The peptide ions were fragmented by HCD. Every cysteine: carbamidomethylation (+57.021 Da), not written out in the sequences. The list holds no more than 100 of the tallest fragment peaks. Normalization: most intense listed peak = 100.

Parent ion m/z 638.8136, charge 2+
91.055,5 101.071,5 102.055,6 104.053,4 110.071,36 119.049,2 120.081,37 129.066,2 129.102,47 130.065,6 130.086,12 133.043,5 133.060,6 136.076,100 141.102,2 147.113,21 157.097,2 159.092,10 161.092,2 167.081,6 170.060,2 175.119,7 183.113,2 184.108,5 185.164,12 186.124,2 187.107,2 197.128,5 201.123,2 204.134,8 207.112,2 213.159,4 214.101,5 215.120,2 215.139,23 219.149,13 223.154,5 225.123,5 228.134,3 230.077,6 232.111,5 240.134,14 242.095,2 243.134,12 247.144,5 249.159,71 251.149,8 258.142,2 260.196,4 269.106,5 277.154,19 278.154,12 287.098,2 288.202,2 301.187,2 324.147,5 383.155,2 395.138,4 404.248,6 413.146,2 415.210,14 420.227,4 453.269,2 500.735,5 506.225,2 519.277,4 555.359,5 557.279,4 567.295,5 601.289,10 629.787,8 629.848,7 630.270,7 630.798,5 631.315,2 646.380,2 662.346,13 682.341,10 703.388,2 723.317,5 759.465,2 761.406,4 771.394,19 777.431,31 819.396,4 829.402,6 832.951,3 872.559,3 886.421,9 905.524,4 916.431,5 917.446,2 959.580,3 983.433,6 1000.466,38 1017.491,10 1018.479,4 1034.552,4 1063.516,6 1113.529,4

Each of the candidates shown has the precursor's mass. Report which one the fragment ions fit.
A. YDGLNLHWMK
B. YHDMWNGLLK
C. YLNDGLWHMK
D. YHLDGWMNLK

C.

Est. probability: 99%
Annotation: immonium Y = 136.076, a2 = 249.159, y1-18 = 129.102, y8 = 1000.466, immonium H = 110.071, y1 = 147.113, y6 = 771.394, b2 = 277.154, y3 = 415.210, y1-17 = 130.086, y2 = 278.154, y4 = 601.289, immonium W = 159.092, y7 = 886.421, y8-17 = 983.433, ND internal = 230.077, y8(2+) = 500.735, WH internal = 324.147, HM internal = 269.106, immonium M = 104.053, y9(2+) = 557.279, LN internal = 228.134, NDG internal = 287.098, b4 = 506.225